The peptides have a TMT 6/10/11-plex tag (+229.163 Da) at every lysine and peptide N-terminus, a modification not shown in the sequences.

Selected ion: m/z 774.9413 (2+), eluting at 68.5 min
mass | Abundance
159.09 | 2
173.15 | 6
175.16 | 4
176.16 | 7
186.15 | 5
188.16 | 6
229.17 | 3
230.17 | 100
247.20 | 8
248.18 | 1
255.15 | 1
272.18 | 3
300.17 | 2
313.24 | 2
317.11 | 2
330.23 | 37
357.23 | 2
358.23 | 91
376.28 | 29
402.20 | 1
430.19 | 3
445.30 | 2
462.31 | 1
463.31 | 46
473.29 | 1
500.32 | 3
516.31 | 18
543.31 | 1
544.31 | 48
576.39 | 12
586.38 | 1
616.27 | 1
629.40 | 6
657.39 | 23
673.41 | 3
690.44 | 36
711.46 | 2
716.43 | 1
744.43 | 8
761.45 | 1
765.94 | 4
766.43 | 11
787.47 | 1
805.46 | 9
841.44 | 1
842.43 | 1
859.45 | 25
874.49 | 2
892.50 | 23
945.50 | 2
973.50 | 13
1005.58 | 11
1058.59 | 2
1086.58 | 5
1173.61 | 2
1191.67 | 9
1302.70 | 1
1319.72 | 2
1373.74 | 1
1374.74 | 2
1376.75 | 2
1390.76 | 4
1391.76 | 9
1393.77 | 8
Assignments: 159.09 [imm(W)]; 230.17 [tag ion]; 272.18 [int WL-CO]; 300.17 [int WL]; 317.11 [int SDN]; 330.23 [a1]; 358.23 [b1]; 376.28 [y1]; 430.19 [int LSDN]; 445.30 [y2-H2O]; 463.31 [y2]; 516.31 [a2]; 544.31 [b2]; 576.39 [y3]; 629.40 [a3]; 657.39 [b3]; 673.41 [y4-NH3]; 690.44 [y4]; 716.43 [a4]; 744.43 [b4]; 765.94 [p-H2O 2+]; 766.43 [p-NH3 2+]; 805.46 [y5]; 841.44 [b5-H2O]; 842.43 [b5-NH3]; 859.45 [b5]; 874.49 [y6-H2O]; 892.50 [y6]; 945.50 [a6]; 973.50 [b6]; 1005.58 [y7]; 1058.59 [a7]; 1086.58 [b7]; 1173.61 [b8]; 1191.67 [y8]
Suggested sequence: QWLSDNISK, 0.99
Backbone bonds with an ion: 8 of 8 | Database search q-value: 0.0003 | Taxon: Drosophila melanogaster

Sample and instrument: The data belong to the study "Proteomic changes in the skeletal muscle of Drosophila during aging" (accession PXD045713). The sample was sourced from Drosophila melanogaster. Conditions of this sample: run type: fraction series; strain: w1118; material: thorax (skeletal muscle), male; mixed conditions: age 1 week and 8 weeks; fraction: 3. For digestion, trypsin was used. Spectra were recorded on Orbitrap Fusion using HCD fragmentation.